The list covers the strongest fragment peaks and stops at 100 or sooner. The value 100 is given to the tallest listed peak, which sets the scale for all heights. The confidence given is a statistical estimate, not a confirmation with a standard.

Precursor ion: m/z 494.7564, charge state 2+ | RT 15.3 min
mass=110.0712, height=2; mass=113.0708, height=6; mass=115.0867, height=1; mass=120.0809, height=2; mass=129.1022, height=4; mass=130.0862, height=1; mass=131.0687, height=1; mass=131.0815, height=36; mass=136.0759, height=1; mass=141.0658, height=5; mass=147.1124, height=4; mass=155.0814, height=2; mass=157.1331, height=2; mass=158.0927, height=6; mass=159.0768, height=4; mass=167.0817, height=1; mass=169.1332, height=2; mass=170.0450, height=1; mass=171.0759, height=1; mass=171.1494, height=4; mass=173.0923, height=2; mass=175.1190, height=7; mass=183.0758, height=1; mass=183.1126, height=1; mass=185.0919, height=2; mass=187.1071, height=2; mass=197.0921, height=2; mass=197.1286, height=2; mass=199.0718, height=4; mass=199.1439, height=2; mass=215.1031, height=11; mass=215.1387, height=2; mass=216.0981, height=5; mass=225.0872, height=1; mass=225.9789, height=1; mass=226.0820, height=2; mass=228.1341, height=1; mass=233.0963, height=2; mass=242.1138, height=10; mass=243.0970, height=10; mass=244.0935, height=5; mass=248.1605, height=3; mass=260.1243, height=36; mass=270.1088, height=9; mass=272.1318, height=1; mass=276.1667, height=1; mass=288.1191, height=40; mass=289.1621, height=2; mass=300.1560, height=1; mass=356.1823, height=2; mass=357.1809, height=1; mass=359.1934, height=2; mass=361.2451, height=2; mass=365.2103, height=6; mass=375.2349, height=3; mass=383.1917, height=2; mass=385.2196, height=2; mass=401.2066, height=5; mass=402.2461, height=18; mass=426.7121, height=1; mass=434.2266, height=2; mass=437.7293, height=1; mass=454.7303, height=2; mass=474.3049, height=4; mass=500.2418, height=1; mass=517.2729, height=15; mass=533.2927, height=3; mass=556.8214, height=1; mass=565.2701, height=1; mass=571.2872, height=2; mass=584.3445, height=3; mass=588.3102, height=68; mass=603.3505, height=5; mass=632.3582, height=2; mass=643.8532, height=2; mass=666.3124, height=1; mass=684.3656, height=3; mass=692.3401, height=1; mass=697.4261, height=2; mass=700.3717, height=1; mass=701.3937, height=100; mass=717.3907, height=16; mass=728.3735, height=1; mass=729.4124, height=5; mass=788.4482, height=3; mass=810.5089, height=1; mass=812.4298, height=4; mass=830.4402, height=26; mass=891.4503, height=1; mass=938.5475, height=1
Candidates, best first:
#1 [+57.0215]-TEIADLNR | fairly confident, 85%
#2 something unlisted | doubtful, 15%
Theoretical neutral mass: 987.4985 Da
Backbone bonds with an ion: 7 of 7
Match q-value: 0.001
Neutral mass: 987.498 Da
Residues whose order the peaks leave open: none
Fragment ions: 131.0815: a1, 158.0927: y1-17, 159.0768: b1, 175.1190: y1, 228.1341: LN internal, 260.1243: a2, 270.1088: b2-18, 288.1191: b2, 289.1621: y2, 300.1560: IAD internal, 383.1917: b3-18, 385.2196: y3-17, 401.2066: b3, 402.2461: y3, 500.2418: y4-17, 517.2729: y4, 571.2872: y5-17, 588.3102: y5, 684.3656: y6-17, 701.3937: y6, 812.4298: y7-18, 830.4402: y7

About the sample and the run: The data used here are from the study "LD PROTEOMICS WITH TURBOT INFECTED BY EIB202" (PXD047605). Origin (species): Scophthalmus maximus. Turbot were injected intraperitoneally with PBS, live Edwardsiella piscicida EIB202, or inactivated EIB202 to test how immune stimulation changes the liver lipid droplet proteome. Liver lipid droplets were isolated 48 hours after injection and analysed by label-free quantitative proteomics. The sample: material: liver lipid droplets; time: 48 hours post-injection; treatment: PBS injection (control). The proteins underwent trypsin digestion. Run on Q Exactive HF, fragmented with HCD.